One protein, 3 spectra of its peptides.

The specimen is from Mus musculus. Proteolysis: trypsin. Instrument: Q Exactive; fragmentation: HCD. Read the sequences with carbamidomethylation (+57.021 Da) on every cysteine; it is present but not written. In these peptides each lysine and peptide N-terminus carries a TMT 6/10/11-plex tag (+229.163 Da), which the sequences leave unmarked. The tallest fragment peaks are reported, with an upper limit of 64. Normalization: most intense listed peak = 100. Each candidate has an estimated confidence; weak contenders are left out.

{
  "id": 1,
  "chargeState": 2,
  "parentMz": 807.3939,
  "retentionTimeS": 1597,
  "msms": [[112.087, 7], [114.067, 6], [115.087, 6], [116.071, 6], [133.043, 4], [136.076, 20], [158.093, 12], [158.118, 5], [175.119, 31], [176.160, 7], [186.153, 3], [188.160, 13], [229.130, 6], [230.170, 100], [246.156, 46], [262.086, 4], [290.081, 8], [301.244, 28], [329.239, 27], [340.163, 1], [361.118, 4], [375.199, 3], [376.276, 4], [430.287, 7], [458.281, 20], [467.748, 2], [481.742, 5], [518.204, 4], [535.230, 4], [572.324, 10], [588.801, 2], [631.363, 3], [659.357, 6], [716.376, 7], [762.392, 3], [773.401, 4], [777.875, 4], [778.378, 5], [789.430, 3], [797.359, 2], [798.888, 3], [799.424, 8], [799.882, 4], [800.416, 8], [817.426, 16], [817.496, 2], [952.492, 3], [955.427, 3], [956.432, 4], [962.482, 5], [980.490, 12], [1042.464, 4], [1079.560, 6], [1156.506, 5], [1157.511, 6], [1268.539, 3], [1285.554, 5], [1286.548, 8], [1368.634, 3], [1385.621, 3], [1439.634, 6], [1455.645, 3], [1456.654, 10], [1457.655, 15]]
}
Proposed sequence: VENSGTYVCEAR
Probability correct: 0.99
Peak identities:
whole tag	230.170
y2	246.156
y1	175.119
a1	301.244
b1	329.239
b2	458.281
imm(Y)	136.076
b6	817.426
b7	980.490
y1-NH3	158.093
b3	572.324
CE internal	290.081
a2	430.287
imm(R-NH3)	112.087
b5	716.376
b8	1079.560
y10 isotope	1157.511
b4	659.357
y2-NH3	229.130
b7-H2O	962.482
y10	1156.506
y11	1285.554
y9	1042.464
CEA internal	361.118
y4-NH3	518.204
y4	535.230
y8 isotope	956.432
imm(C(cam))	133.043
CE-CO internal	262.086
precursor-NH3++	798.888
a4	631.363
y8	955.427
a7	952.492
a6	789.430
b10	1368.634
y3	375.199
y6	797.359

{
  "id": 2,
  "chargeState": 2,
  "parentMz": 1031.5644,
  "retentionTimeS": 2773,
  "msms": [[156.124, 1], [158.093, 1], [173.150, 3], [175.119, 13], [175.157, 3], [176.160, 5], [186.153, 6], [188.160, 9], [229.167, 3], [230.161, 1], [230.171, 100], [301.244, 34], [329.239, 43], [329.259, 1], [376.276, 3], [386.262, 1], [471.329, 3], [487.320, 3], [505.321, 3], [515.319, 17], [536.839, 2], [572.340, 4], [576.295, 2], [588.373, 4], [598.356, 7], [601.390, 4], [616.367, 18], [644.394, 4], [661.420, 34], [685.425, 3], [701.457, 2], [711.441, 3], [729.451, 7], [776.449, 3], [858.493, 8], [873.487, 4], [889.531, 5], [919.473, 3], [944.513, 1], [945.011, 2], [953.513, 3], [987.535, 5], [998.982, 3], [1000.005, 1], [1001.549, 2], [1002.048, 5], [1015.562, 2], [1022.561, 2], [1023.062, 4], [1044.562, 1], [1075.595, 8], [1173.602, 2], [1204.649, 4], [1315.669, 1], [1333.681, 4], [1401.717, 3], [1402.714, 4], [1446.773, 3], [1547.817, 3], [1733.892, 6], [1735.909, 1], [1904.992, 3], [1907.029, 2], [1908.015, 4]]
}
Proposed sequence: VWTIEEGELDKER
Probability correct: 0.99
Peak identities:
whole tag	230.171
b1	329.239
y3	661.420
a1	301.244
b3	616.367
b2	515.319
y1	175.119
y7	1075.595
b5	858.493
b3-H2O	598.356
b4	729.451
y12	1733.892
y5	889.531
b6	987.535
precursor-NH3++	1023.062
a3	588.373
b10 isotope	1402.714
y9	1333.681
y8	1204.649
y3-NH3	644.394
y11	1547.817
b4-H2O	711.441
y10	1446.773
y4	776.449
a2	487.320
b10	1401.717
precursor-H2O++	1022.561
a4	701.457
b12++ isotope	945.011
y6-NH3	1001.549
b8	1173.602
y1-NH3	158.093
y9-H2O	1315.669
b12++	944.513
b7	1044.562

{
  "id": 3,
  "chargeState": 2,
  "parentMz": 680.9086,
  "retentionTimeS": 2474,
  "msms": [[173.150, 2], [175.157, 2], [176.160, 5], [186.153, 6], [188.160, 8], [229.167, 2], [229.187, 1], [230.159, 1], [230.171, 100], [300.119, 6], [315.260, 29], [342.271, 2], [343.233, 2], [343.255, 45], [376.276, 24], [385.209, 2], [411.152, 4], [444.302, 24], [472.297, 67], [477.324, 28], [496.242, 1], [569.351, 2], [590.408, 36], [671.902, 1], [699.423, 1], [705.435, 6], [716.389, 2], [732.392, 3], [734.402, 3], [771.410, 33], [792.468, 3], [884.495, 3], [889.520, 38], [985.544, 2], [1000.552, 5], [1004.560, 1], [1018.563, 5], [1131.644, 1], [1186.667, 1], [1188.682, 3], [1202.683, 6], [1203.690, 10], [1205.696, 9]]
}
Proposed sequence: LEPSDITK
Probability correct: 0.99
Peak identities:
whole tag	230.171
b2	472.297
b1	343.255
y6	889.520
y3	590.408
b5	771.410
a1	315.260
y2	477.324
y1	376.276
a2	444.302
y4	705.435
PSD internal	300.119
y7	1018.563
y7-H2O	1000.552
b6	884.495
y5	792.468
b7	985.544
b3	569.351
precursor-H2O++	671.902

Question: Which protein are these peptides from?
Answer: Titin (Ttn, A2ASS6).